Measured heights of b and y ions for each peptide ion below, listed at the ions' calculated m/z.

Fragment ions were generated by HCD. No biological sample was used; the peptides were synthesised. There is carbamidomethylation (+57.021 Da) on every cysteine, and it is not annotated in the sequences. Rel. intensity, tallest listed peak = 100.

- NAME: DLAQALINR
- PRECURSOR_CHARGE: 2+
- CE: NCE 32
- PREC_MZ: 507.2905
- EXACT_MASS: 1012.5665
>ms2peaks
peak 175.119 / 9.4 "y1"
peak 229.118 / 72.9 "b2"
peak 258.169 / 1.2 "y4(2+)"
peak 289.162 / 15.6 "y2"
peak 300.155 / 15.8 "b3"
peak 357.716 / 1.9 "y6(2+)"
peak 393.235 / 0.8 "y7(2+)"
peak 402.246 / 27.3 "y3"
peak 428.214 / 3.4 "b4"
peak 499.251 / 5.4 "b5"
peak 515.330 / 41.4 "y4"
peak 586.367 / 100.0 "y5"
peak 612.335 / 1.2 "b6"
peak 714.426 / 57.1 "y6"
peak 785.463 / 66.6 "y7"

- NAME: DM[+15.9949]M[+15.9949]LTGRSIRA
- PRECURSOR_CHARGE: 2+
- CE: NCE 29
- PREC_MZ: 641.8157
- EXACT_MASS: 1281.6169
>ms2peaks
peak 246.156 / 5.0 "y2"
peak 263.070 / 12.9 "b2"
peak 330.201 / 7.9 "y6(2+)"
peak 359.240 / 3.4 "y3"
peak 410.105 / 10.1 "b3"
peak 437.267 / 3.2 "y8(2+)"
peak 446.272 / 10.8 "y4"
peak 510.785 / 5.6 "y9(2+)"
peak 584.302 / 100.0 "y10(2+)"
peak 597.292 / 16.7 "b10(2+)"

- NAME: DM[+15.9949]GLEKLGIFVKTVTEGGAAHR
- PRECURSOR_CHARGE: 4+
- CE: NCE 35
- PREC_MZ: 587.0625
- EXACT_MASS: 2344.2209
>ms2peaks
peak 156.593 / 6.2 "y2(2+)"
peak 175.119 / 45.5 "y1"
peak 192.111 / 17.2 "y3(2+)"
peak 227.630 / 20.1 "y4(2+)"
peak 256.140 / 32.4 "y5(2+)"
peak 263.070 / 42.9 "b2"
peak 284.651 / 61.2 "y6(2+)"
peak 312.178 / 25.5 "y2"
peak 320.091 / 23.5 "b3"
peak 349.172 / 9.8 "y7(2+)"
peak 376.204 / 2.6 "y11(3+)"
peak 383.215 / 50.1 "y3"
peak 399.696 / 16.4 "y8(2+)"
peak 409.226 / 4.5 "y12(3+)"
peak 430.713 / 4.8 "b8(2+)"
peak 433.175 / 8.4 "b4"
peak 449.230 / 3.0 "y9(2+)"
peak 454.252 / 23.8 "y4"
peak 458.249 / 12.4 "y13(3+)"
peak 487.255 / 5.0 "b9(2+)"
peak 495.944 / 1.6 "y14(3+)"
peak 499.754 / 13.9 "y10(2+)"
peak 511.274 / 38.5 "y5"
peak 514.951 / 1.9 "y15(3+)"
peak 550.304 / 2.5 "b15(3+)"
peak 552.646 / 1.9 "y16(3+)"
peak 560.789 / 3.9 "b10(2+)"
peak 562.218 / 10.4 "b5"
peak 563.802 / 43.9 "y11(2+)"
peak 568.295 / 100.0 "y6"
peak 593.318 / 2.4 "b16(3+)"
peak 595.344 / 12.8 "y17(3+)"
peak 610.323 / 3.0 "b11(2+)"
peak 613.336 / 25.0 "y12(2+)"
peak 638.358 / 9.2 "y18(3+)"
peak 674.371 / 2.9 "b12(2+)"
peak 676.053 / 6.8 "y19(3+)"
peak 686.870 / 41.8 "y13(2+)"
peak 690.313 / 3.7 "b6"
peak 695.060 / 69.5 "y20(3+)"
peak 697.338 / 36.1 "y7"
peak 724.895 / 4.4 "b13(2+)"
peak 743.412 / 7.6 "y14(2+)"
peak 771.923 / 25.3 "y15(2+)"
peak 774.429 / 3.5 "b14(2+)"
peak 798.385 / 34.6 "y8"
peak 803.397 / 5.5 "b7"
peak 824.953 / 4.1 "b15(2+)"
peak 828.465 / 13.8 "y16(2+)"
peak 860.418 / 15.9 "b8"
peak 889.474 / 3.4 "b16(2+)"
peak 892.513 / 3.7 "y17(2+)"
peak 897.454 / 15.2 "y9"
peak 946.495 / 2.7 "b18(2+)"
peak 973.502 / 9.3 "b9"
peak 998.501 / 19.1 "y10"
peak 1120.571 / 3.2 "b10"
peak 1126.596 / 3.0 "y11"
peak 1219.639 / 3.5 "b11"

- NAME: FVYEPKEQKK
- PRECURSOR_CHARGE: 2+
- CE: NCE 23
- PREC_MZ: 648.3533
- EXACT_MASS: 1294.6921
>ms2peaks
peak 147.113 / 18.8 "y1"
peak 247.144 / 47.3 "b2"
peak 275.208 / 6.5 "y2"
peak 403.266 / 6.2 "y3"
peak 410.207 / 12.9 "b3"
peak 511.253 / 10.8 "b8(2+)"
peak 525.285 / 100.0 "y8(2+)"
peak 539.250 / 20.4 "b4"
peak 574.819 / 19.1 "y9(2+)"
peak 575.301 / 11.4 "b9(2+)"
peak 757.457 / 81.7 "y6"
peak 886.499 / 17.9 "y7"
peak 893.440 / 12.0 "b7"
peak 1021.499 / 9.7 "b8"
peak 1049.563 / 85.2 "y8"
peak 1149.594 / 25.4 "b9"

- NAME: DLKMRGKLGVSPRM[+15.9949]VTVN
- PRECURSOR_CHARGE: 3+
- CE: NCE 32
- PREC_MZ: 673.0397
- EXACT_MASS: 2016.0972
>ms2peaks
peak 133.061 / 100.0 "y1"
peak 229.118 / 12.6 "b2"
peak 232.129 / 16.5 "y2"
peak 357.213 / 3.3 "b3"
peak 415.239 / 3.5 "b7(2+)"
peak 471.781 / 8.9 "b8(2+)"
peak 500.292 / 6.8 "b9(2+)"
peak 549.826 / 7.4 "b10(2+)"
peak 593.342 / 12.4 "b11(2+)"
peak 644.355 / 2.8 "b5"
peak 793.437 / 3.1 "b14(2+)"
peak 829.471 / 16.8 "b7"
peak 830.953 / 3.5 "y15(2+)"
peak 832.435 / 7.1 "y7"
peak 842.971 / 7.3 "b15(2+)"
peak 893.495 / 27.9 "b16(2+)"
peak 895.000 / 8.5 "y16(2+)"
peak 919.467 / 5.4 "y8"
peak 943.029 / 35.5 "b17(2+)"

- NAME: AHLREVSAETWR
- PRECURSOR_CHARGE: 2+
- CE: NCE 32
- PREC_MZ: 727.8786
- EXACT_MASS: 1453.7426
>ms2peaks
peak 175.119 / 93.4 "y1"
peak 209.103 / 100.0 "b2"
peak 322.187 / 27.9 "b3"
peak 361.198 / 10.2 "y2"
peak 397.219 / 2.7 "b7(2+)"
peak 432.738 / 4.7 "b8(2+)"
peak 462.246 / 58.0 "y3"
peak 478.288 / 12.3 "b4"
peak 497.259 / 9.6 "b9(2+)"
peak 547.783 / 13.8 "b10(2+)"
peak 567.289 / 8.4 "y9(2+)"
peak 591.289 / 7.4 "y4"
peak 607.331 / 10.9 "b5"
peak 623.831 / 16.5 "y10(2+)"
peak 640.823 / 2.9 "b11(2+)"
peak 662.326 / 8.7 "y5"
peak 692.360 / 7.5 "y11(2+)"
peak 749.358 / 24.1 "y6"
peak 793.432 / 7.6 "b7"
peak 848.426 / 22.1 "y7"
peak 864.469 / 11.2 "b8"
peak 977.469 / 36.6 "y8"
peak 993.511 / 52.2 "b9"
peak 1094.559 / 30.6 "b10"
peak 1280.638 / 17.6 "b11"

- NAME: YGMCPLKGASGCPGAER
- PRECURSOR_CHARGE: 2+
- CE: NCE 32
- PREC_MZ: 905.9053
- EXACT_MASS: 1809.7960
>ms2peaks
peak 175.119 / 14.4 "y1"
peak 221.092 / 11.0 "b2"
peak 304.162 / 1.3 "y2"
peak 352.133 / 14.3 "b3"
peak 432.220 / 3.2 "y4"
peak 512.163 / 13.5 "b4"
peak 529.273 / 18.1 "y5"
peak 545.259 / 11.9 "y11(2+)"
peak 601.801 / 2.1 "y12(2+)"
peak 609.216 / 4.0 "b5"
peak 650.327 / 25.5 "y13(2+)"
peak 689.304 / 4.1 "y6"
peak 722.300 / 7.7 "b6"
peak 730.343 / 20.7 "y14(2+)"
peak 746.325 / 10.2 "y7"
peak 795.863 / 6.2 "y15(2+)"
peak 824.374 / 11.0 "y16(2+)"
peak 833.357 / 19.8 "y8"
peak 850.395 / 4.6 "b7"
peak 904.394 / 15.5 "y9"
peak 907.416 / 3.9 "b8"
peak 961.416 / 100.0 "y10"
peak 978.454 / 6.5 "b9"
peak 1065.486 / 1.9 "b10"
peak 1089.511 / 34.8 "y11"
peak 1122.507 / 1.2 "b11"
peak 1202.595 / 8.3 "y12"
peak 1299.647 / 61.1 "y13"
peak 1459.678 / 3.5 "y14"
peak 1636.692 / 1.5 "b16"

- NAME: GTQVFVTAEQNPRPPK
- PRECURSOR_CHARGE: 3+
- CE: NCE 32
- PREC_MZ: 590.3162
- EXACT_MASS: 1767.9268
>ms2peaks
peak 147.113 / 26.4 "y1"
peak 159.076 / 18.5 "b2"
peak 171.113 / 4.3 "y3(2+)"
peak 244.166 / 8.2 "y2"
peak 249.163 / 12.5 "y4(2+)"
peak 287.135 / 33.3 "b3"
peak 297.690 / 4.4 "y5(2+)"
peak 341.218 / 42.7 "y3"
peak 386.203 / 13.6 "b4"
peak 483.262 / 4.4 "y8(2+)"
peak 497.319 / 6.4 "y4"
peak 518.780 / 22.7 "y9(2+)"
peak 533.272 / 7.3 "b5"
peak 569.304 / 83.1 "y10(2+)"
peak 594.372 / 69.4 "y5"
peak 618.838 / 58.7 "y11(2+)"
peak 692.373 / 100.0 "y12(2+)"
peak 708.415 / 41.2 "y6"
peak 733.388 / 3.6 "b7"
peak 741.907 / 46.9 "y13(2+)"
peak 763.392 / 4.0 "b14(2+)"
peak 805.936 / 18.7 "y14(2+)"
peak 836.474 / 31.6 "y7"
peak 965.516 / 31.6 "y8"
peak 1036.553 / 26.7 "y9"
peak 1137.601 / 44.8 "y10"
peak 1236.670 / 11.0 "y11"
peak 1383.738 / 3.3 "y12"

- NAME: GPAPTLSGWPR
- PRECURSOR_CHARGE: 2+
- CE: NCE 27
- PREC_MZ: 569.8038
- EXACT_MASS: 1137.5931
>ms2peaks
peak 155.081 / 24.6 "b2"
peak 175.119 / 0.8 "y1"
peak 226.119 / 24.3 "b3"
peak 272.172 / 6.3 "y2"
peak 323.171 / 1.7 "b4"
peak 358.198 / 0.2 "y6(2+)"
peak 408.722 / 0.3 "y7(2+)"
peak 424.219 / 1.2 "b5"
peak 457.248 / 100.0 "y8(2+)"
peak 458.251 / 2.6 "y3"
peak 492.767 / 5.4 "y9(2+)"
peak 515.273 / 8.9 "y4"
peak 537.303 / 3.7 "b6"
peak 541.293 / 2.9 "y10(2+)"
peak 602.305 / 19.7 "y5"
peak 624.335 / 1.0 "b7"
peak 681.357 / 0.7 "b8"
peak 715.389 / 13.5 "y6"
peak 816.436 / 11.9 "y7"
peak 867.436 / 1.8 "b9"
peak 913.489 / 66.0 "y8"
peak 984.526 / 17.3 "y9"

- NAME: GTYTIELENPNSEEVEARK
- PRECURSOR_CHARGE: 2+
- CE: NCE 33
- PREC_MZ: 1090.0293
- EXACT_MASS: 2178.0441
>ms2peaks
peak 159.076 / 1.7 "b2"
peak 303.214 / 3.7 "y2"
peak 322.140 / 3.4 "b3"
peak 374.251 / 13.9 "y3"
peak 423.187 / 28.0 "b4"
peak 503.294 / 9.5 "y4"
peak 536.271 / 6.8 "b5"
peak 579.791 / 1.9 "y10(2+)"
peak 636.813 / 2.0 "y11(2+)"
peak 665.314 / 11.3 "b6"
peak 701.334 / 1.5 "y12(2+)"
peak 731.405 / 7.9 "y6"
peak 757.876 / 3.1 "y13(2+)"
peak 778.398 / 6.6 "b7"
peak 822.397 / 7.0 "y14(2+)"
peak 860.447 / 6.8 "y7"
peak 878.939 / 3.4 "y15(2+)"
peak 907.441 / 5.6 "b8"
peak 929.463 / 7.2 "y16(2+)"
peak 947.479 / 9.0 "y8"
peak 1010.995 / 2.1 "y17(2+)"
peak 1061.519 / 8.6 "y18(2+)"
peak 1061.522 / 8.6 "y9"
peak 1158.575 / 100.0 "y10"
peak 1272.618 / 60.2 "y11"
peak 1401.661 / 41.6 "y12"
peak 1514.745 / 24.3 "y13"
peak 1643.787 / 17.5 "y14"
peak 1756.871 / 1.5 "y15"

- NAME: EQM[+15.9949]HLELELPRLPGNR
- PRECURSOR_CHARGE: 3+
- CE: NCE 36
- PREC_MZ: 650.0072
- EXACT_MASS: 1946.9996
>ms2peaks
peak 175.119 / 21.4 "y1"
peak 258.108 / 7.8 "b2"
peak 405.241 / 11.9 "y7(2+)"
peak 443.236 / 14.0 "y4"
peak 461.783 / 41.2 "y8(2+)"
peak 526.304 / 9.4 "y9(2+)"
peak 556.320 / 8.8 "y5"
peak 582.846 / 31.5 "y10(2+)"
peak 647.367 / 86.9 "y11(2+)"
peak 703.909 / 100.0 "y12(2+)"
peak 772.439 / 65.7 "y13(2+)"
peak 845.956 / 3.5 "y14(2+)"

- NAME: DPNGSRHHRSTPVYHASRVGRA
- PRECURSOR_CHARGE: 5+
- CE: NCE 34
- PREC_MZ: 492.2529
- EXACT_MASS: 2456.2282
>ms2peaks
peak 213.087 / 14.3 "b2"
peak 285.163 / 20.0 "y8(3+)"
peak 323.193 / 12.5 "y6(2+)"
peak 339.518 / 11.3 "y9(3+)"
peak 358.712 / 50.2 "y7(2+)"
peak 404.891 / 3.4 "y11(3+)"
peak 415.866 / 8.5 "b11(3+)"
peak 427.241 / 91.4 "y8(2+)"
peak 508.773 / 100.0 "y9(2+)"
peak 581.280 / 5.1 "b15(3+)"
peak 606.833 / 12.1 "y11(2+)"
peak 610.991 / 7.0 "y16(3+)"
peak 623.295 / 10.9 "b11(2+)"
peak 700.873 / 6.3 "y13(2+)"
peak 721.356 / 12.5 "b13(2+)"
peak 764.343 / 4.6 "b7"
peak 802.887 / 6.5 "b14(2+)"

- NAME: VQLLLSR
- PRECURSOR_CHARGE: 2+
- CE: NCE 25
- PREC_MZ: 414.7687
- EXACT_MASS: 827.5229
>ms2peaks
peak 175.119 / 1.5 "y1"
peak 228.134 / 43.4 "b2"
peak 244.663 / 1.2 "y4(2+)"
peak 262.151 / 6.1 "y2"
peak 341.218 / 8.1 "b3"
peak 365.235 / 4.4 "y6(2+)"
peak 375.235 / 12.7 "y3"
peak 454.302 / 1.3 "b4"
peak 488.319 / 26.9 "y4"
peak 601.403 / 100.0 "y5"
peak 729.462 / 11.6 "y6"

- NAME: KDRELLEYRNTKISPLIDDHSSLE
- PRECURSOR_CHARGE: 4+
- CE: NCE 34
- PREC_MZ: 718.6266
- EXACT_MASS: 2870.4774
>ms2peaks
peak 148.060 / 64.4 "y1"
peak 244.129 / 2.5 "b2"
peak 261.145 / 29.6 "y2"
peak 321.682 / 3.1 "b5(2+)"
peak 344.151 / 1.7 "y6(2+)"
peak 348.177 / 2.9 "y3"
peak 378.224 / 4.5 "b6(2+)"
peak 400.230 / 6.0 "b3"
peak 435.209 / 2.3 "y4"
peak 442.745 / 5.1 "b7(2+)"
peak 473.584 / 1.9 "b11(3+)"
peak 516.283 / 23.3 "b12(3+)"
peak 529.273 / 5.2 "b4"
peak 553.977 / 19.3 "b13(3+)"
peak 563.275 / 22.9 "y10(2+)"
peak 572.267 / 13.6 "y5"
peak 582.988 / 41.1 "b14(3+)"
peak 602.328 / 7.1 "b9(2+)"
peak 606.791 / 3.5 "y11(2+)"
peak 615.339 / 26.6 "b15(3+)"
peak 642.357 / 10.3 "b5"
peak 653.034 / 16.2 "b16(3+)"
peak 659.349 / 7.2 "b10(2+)"
peak 663.341 / 13.1 "y17(3+)"
peak 687.294 / 9.4 "y6"
peak 690.728 / 6.8 "b17(3+)"
peak 709.873 / 22.4 "b11(2+)"
peak 729.071 / 7.9 "b18(3+)"
peak 755.441 / 5.2 "b6"
peak 767.413 / 37.9 "b19(3+)"
peak 773.920 / 100.0 "b12(2+)"
peak 802.321 / 24.0 "y7"
peak 813.099 / 14.9 "b20(3+)"
peak 830.462 / 34.9 "b13(2+)"
peak 842.110 / 7.8 "b21(3+)"
peak 871.121 / 5.7 "b22(3+)"
peak 873.979 / 32.6 "b14(2+)"
peak 884.484 / 31.4 "b7"
peak 915.405 / 29.1 "y8"
peak 922.505 / 5.8 "b15(2+)"
peak 979.047 / 9.1 "b16(2+)"
peak 1028.490 / 9.1 "y9"
peak 1035.589 / 3.4 "b17(2+)"
peak 1093.102 / 3.7 "b18(2+)"
peak 1125.542 / 10.5 "y10"
peak 1150.616 / 11.4 "b19(2+)"